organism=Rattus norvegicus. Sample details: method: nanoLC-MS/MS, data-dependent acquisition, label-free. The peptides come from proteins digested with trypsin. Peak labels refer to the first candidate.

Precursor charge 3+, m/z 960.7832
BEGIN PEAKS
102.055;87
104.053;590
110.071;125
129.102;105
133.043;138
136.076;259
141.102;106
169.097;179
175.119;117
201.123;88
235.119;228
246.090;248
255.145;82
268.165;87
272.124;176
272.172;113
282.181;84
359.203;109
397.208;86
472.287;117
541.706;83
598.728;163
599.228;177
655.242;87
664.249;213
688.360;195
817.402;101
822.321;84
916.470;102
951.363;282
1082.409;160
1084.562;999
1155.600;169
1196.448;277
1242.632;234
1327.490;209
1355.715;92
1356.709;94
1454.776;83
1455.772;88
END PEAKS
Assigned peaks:
175.119 y1
272.172 y2
359.203 y3
472.287 y4
688.360 y6
817.402 y7
916.470 y8
1084.562 y10
1155.600 y11
1242.632 y12
1355.715 y13
1454.776 y14
235.119 b2
822.321 b6
951.363 b7
1082.409 b8
541.706 b8^2+
1196.448 b9
598.728 b9^2+
1327.490 b10
664.249 b10^2+
255.145 y2-NH3
655.242 b10-H2O^2+
141.102 AP-CO internal
169.097 AP internal
201.123 LS internal
246.090 MN internal
268.165 PAV internal
397.208 PAVE internal
102.055 immonium E
104.053 immonium M
110.071 immonium H
133.043 immonium C(cam)
136.076 immonium Y
599.228 b9^2+ 13C
1356.709 y13 13C
1455.772 y14 13C
Shortlist:
1) HPTYC[+57.0215]YEMNMVVLSAPAVESELSPR, probability 0.99
Calculated monoisotopic mass: 2879.3292 Da | Precursor error: -0.5 ppm | Share of listed intensity explained: 95% | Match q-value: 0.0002 | Species: Rattus norvegicus